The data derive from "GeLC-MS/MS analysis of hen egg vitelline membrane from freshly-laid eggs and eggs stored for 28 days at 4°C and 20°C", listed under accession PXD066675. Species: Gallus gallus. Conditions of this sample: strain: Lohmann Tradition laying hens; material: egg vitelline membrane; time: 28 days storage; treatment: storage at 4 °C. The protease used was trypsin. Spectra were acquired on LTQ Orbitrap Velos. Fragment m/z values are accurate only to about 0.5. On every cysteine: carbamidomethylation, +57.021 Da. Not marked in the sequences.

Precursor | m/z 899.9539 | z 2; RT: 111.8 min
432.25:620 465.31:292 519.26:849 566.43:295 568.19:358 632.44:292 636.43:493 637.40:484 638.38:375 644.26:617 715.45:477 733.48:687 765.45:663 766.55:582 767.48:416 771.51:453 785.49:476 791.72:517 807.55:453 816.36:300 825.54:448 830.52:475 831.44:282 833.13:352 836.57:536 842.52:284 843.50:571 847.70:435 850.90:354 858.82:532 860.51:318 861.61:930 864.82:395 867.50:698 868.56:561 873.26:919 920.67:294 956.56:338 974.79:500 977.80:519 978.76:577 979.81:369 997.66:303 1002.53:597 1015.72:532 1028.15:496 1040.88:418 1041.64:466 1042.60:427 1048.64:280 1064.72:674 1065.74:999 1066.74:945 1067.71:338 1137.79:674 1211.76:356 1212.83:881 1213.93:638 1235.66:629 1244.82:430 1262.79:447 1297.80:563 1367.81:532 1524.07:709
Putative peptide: SFYTYYLQTLSGVTR
Confidence in the match: 99%
Formula: C84H123N19O25 | Monoisotopic mass: 1797.8938 Da | Backbone bonds with an ion: 7 of 14 | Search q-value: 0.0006 | Protein: Sulfhydryl oxidase 1 (QSOX1, Q8JGM4) | Location: 268-282 | Observed mass: 1797.893 Da | Residues whose order the peaks leave open: S1-Y5, G12-R15
Ions assigned: 432.25 y4, 519.26 y5, 632.44 y6, 733.48 y7, 825.54 b6, 861.61 y8, 920.67 b7-H2O, 974.79 y9, 1048.64 b8-H2O, 1137.79 y10, 1367.81 b11